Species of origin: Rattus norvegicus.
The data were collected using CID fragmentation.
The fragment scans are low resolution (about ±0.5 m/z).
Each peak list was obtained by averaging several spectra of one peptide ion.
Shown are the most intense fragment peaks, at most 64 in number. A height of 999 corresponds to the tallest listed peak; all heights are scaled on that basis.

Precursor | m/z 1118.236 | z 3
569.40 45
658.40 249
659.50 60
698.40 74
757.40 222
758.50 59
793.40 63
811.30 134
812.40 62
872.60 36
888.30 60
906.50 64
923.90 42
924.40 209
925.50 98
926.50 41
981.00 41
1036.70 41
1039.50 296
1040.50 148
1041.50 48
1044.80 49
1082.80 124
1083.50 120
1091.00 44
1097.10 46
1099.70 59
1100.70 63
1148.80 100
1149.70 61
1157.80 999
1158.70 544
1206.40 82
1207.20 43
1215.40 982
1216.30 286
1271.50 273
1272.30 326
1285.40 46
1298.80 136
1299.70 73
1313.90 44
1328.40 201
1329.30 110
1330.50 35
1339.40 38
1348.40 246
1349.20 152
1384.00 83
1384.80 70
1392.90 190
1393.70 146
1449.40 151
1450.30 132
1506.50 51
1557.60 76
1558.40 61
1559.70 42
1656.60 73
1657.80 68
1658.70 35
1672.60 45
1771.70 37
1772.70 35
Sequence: PSSALLELLDPEQNANFLDHYLDVPVDLSK
Match confidence: very high
Mods: none | Elemental formula: C151H234N36O50 | Explained intensity: 59% | Protein: Lon protease homolog, mitochondrial (Lonp1, Q924S5) | Protein positions: 593-622 | Order not shown by the fragments: P1-L5, P11-E12, Q13-L22, P25-K30
Fragment ions: b6 = 569.40 | y6 = 658.40 | y6+i = 659.50 | b7 = 698.40 | y7 = 757.40 | y7+i = 758.50 | b8-H2O = 793.40 | b8 = 811.30 | b8+i = 812.40 | y8 = 872.60 | b9-H2O = 906.50 | b9 = 924.40 | b9+i = 925.50 | b10 = 1039.50 | b10+i = 1040.50 | y18²⁺ = 1044.80 | y10 or y20-H2O²⁺ = 1148.80 | y20²⁺ = 1157.80 | y21²⁺ = 1215.40 | y22²⁺ = 1271.50 | b23²⁺ = 1298.80 | y23²⁺ = 1328.40 | b24²⁺ = 1348.40 | y24²⁺ = 1392.90 | y25²⁺ = 1449.40